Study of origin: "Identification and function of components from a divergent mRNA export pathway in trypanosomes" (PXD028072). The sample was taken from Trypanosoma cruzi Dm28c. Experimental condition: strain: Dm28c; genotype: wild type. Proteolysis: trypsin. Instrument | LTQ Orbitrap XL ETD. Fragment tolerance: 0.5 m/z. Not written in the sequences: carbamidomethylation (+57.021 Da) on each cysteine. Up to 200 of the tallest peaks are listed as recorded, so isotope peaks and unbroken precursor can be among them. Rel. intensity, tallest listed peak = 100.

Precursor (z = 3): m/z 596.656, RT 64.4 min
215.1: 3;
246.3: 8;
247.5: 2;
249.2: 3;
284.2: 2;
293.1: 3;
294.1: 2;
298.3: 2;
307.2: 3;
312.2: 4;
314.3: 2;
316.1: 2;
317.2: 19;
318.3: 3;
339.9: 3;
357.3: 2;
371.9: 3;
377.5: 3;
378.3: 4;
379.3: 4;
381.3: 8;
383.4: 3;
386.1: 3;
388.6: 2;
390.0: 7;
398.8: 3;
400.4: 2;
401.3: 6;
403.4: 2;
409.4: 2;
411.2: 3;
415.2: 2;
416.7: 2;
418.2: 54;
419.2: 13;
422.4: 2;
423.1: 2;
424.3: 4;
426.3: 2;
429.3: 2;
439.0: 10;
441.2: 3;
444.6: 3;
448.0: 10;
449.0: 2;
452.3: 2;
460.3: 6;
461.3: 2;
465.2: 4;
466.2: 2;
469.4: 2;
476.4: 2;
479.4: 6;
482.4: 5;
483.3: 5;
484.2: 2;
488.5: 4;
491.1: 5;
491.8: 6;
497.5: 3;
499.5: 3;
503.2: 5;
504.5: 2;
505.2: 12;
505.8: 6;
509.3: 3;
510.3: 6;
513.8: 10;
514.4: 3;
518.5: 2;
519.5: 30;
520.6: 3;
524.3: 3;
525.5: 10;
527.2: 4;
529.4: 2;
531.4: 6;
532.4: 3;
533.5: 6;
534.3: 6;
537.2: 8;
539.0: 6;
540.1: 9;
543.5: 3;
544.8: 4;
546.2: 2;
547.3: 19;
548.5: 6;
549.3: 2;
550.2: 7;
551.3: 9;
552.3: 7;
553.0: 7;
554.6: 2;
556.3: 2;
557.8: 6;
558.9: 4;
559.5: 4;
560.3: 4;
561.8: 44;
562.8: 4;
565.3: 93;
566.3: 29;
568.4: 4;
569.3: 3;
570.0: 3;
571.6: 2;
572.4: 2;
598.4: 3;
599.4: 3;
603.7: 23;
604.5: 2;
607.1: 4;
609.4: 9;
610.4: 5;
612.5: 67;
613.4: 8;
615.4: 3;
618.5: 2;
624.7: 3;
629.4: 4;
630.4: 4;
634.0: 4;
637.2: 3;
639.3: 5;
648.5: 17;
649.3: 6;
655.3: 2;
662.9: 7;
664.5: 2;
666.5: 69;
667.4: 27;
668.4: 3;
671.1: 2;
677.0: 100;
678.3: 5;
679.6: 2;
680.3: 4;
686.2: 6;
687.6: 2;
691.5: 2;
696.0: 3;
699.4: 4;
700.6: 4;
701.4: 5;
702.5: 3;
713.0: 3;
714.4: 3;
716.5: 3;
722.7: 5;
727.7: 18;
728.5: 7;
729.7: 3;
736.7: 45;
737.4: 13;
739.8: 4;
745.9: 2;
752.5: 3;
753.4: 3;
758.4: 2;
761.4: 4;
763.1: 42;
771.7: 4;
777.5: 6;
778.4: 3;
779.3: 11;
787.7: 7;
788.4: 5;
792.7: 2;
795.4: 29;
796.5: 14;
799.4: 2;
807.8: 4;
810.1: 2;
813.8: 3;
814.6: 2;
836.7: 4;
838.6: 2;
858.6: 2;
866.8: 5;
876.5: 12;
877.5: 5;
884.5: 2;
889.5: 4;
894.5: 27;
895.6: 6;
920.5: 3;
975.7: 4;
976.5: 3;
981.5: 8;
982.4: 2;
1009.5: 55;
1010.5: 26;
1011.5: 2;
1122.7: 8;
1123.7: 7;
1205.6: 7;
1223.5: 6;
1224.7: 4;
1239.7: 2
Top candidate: VPTPDVSVVDLTFTAAR (prob. 99%)
Modifications: none
Molecular formula: C80H130N20O26
Calculated mass: 1786.9465 Da
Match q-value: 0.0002
Measured neutral mass: 1786.946 Da
Stretches of unproven order: V1-D5, S7-V8, V9-D10, A16-R17
Assigned peaks: [(246.3, "y2"), (317.2, "y3"), (418.2, "y4"), (565.3, "y5"), (666.5, "y6"), (779.3, "y7"), (510.3, "b5"), (609.4, "b6"), (795.4, "b8"), (1009.5, "b10"), (505.2, "b10^2"), (561.8, "b11^2"), (612.5, "b12^2"), (736.7, "b14^2"), (677.0, "b13-18^2"), (727.7, "b14-18^2"), (763.1, "b15-18^2"), (439.0, "b9-18^2 or y8-18^2"), (448.0, "y8^2 or b9^2"), (876.5, "b9-18 or y8-18"), (894.5, "y8 or b9"), (419.2, "y4+i"), (566.3, "y5+i"), (610.4, "b6+i"), (667.4, "y6+i"), (1010.5, "b10+i")]